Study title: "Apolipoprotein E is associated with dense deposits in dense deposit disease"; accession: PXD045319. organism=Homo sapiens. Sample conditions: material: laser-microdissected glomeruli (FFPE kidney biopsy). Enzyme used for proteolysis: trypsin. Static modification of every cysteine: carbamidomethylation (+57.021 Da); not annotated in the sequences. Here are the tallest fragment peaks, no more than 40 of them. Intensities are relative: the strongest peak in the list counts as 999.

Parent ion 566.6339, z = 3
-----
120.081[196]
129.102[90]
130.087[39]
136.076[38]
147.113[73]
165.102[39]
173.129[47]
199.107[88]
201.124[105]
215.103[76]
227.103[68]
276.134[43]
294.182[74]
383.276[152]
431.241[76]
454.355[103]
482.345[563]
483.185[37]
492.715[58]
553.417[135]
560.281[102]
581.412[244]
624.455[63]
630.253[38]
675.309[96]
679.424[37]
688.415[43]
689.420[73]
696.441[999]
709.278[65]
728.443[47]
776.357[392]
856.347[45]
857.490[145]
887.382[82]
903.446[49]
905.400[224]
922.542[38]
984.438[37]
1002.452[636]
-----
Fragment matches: 147.113 is y1 +K, 294.182 is y2 +F, 431.241 is y3 +H, 560.281 is y4 +E, 675.309 is y5 +D, 776.357 is y6 +T, 905.400 is y7 +E, 1002.452 is y8 +P, 383.276 is b3 +RLL, 482.345 is b4 +V, 581.412 is b5 +V, 696.441 is b6 +D, 922.542 is b8 +PE, 129.102 is y1-H2O, 130.087 is y1-NH3, 887.382 is y7-H2O, 984.438 is y8-H2O, 553.417 is a5, 199.107 is internal PE-CO, 215.103 is internal VD, 227.103 is internal PE, 483.185 is internal TDEH, 709.278 is internal PETDEH, 120.081 is Imm-F
Likeliest peptide: RLLVVDPETDEHFK (confidence 99%)
Mods: none
Formula: C76H120N20O24
Calculated mass: 1696.8784 Da
Precursor mass error: +0.8 ppm
Backbone bonds with an ion: 11 of 13
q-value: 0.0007
Source protein: Na(+)/H(+) exchange regulatory cofactor NHE-RF2 (NHERF2, Q15599)
Location: 224-237
Taxon: Homo sapiens
Neutral mass: 1696.880 Da